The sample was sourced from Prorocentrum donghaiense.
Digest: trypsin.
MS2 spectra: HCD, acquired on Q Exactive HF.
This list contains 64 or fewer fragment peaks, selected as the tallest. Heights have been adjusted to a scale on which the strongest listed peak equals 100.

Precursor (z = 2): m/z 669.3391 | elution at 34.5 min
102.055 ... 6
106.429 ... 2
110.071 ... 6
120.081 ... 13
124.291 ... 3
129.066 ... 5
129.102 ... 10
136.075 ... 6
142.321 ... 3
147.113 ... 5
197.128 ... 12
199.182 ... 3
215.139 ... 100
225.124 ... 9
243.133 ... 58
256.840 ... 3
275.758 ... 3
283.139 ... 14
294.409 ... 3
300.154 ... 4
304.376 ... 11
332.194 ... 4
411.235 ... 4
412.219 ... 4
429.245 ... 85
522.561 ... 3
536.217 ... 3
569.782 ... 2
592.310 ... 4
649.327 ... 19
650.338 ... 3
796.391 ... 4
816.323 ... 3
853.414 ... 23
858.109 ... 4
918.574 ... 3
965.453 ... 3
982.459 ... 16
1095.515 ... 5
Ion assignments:
* 147.113 = y1
* 332.194 = y3
* 429.245 = y4
* 592.310 = y5
* 649.327 = y6
* 796.391 = y7
* 853.414 = y8
* 982.459 = y9
* 243.133 = b2
* 129.102 = y1-18
* 411.235 = y4-18
* 412.219 = y4-17
* 225.124 = b2-18
* 102.055 = a1
* 215.139 = a2
* 283.139 = internal PGQ
* 300.154 = internal IEG
* 120.081 = F immonium
* 136.075 = Y immonium
Peptide: EIIEGFGYPGQK 0.99
Molecular formula: C62H92N14O19 | Calculated mass: 1336.6663 Da | Precursor mass error: -2.0 ppm | Share of listed intensity explained: 83% | Backbone bonds with an ion: 9 of 11 | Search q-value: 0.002 | Measured neutral mass: 1336.664 Da | Residues whose order the peaks leave open: E1-I2, G10-Q11